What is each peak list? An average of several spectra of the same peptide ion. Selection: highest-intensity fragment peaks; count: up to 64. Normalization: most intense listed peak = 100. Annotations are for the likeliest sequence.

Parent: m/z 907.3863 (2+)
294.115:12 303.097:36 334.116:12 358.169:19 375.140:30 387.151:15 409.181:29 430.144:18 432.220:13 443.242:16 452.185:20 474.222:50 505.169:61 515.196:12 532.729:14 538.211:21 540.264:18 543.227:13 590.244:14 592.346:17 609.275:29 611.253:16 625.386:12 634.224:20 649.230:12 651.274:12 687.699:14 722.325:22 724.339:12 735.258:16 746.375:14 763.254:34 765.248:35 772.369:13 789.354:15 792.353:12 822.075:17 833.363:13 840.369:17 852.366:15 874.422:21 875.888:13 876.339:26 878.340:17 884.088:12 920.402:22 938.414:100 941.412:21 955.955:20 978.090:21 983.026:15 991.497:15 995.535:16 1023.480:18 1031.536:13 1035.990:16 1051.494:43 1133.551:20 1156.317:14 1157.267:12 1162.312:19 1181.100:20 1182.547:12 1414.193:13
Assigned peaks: 409.181: y3, 938.414: y8, 1051.494: y9, 303.097: b2, 505.169: b4, 763.254: b6, 876.339: b7, 474.222: y4-CH4SO, 833.363: y7-H2O, 874.422: y8-CH4SO, 920.402: y8-H2O, 735.258: a6, 443.242: internal-LSEL
Possible peptides:
  [+42.0106]-MEAMEELSELAESM[+15.9949]R (99%)
Molecular formula: C72H120N18O30S3; Monoisotopic mass: 1812.7580 Da; Explained intensity: 36%; Cleavages seen: 5 of 14; Order not fixed by the main ion series: M1-E2, A3-M4, S8-E12, S13-R15

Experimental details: Source species: Zea mays. Frag. method: CID.